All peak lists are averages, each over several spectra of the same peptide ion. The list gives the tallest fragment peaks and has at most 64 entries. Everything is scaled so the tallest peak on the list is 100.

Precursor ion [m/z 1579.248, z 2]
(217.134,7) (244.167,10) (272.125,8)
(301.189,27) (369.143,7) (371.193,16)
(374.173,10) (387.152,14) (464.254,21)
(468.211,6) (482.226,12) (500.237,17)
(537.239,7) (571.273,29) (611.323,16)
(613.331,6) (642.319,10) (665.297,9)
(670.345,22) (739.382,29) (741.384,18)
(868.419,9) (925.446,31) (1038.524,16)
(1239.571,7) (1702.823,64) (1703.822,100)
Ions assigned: 244.167 is y2 | 301.189 is y3 | 464.254 is y4 | 611.323 is y5 | 739.382 is y7 | 868.419 is y8 | 925.446 is y9 | 1038.524 is y10 | 1702.823 is y15 | 272.125 is b3 | 387.152 is b4 | 500.237 is b5 | 571.273 is b6 | 670.345 is b7 | 741.384 is b8 | 369.143 is b4-H2O | 482.226 is b5-H2O | 371.193 is int ADLA | 374.173 is int PFE | 537.239 is int PFEY | 665.297 is int PFEYQ | 1703.822 is y15 M+1
Proposed sequence: AEADLAVALEEN(deam)N(deam)IPFEYQLGEGAFYGPK
Est. probability: 0.98
Formula: C144H209N31O49
Calculated mass: 3156.4815 Da
Intensity explained: 93%
Bonds covered: 15 of 28
Order taken from the database: A1-A3, L9-I14, P15-Q19, G23-A24, P28-K29

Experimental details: Organism of origin: Escherichia coli. The experiment used HCD for fragmentation.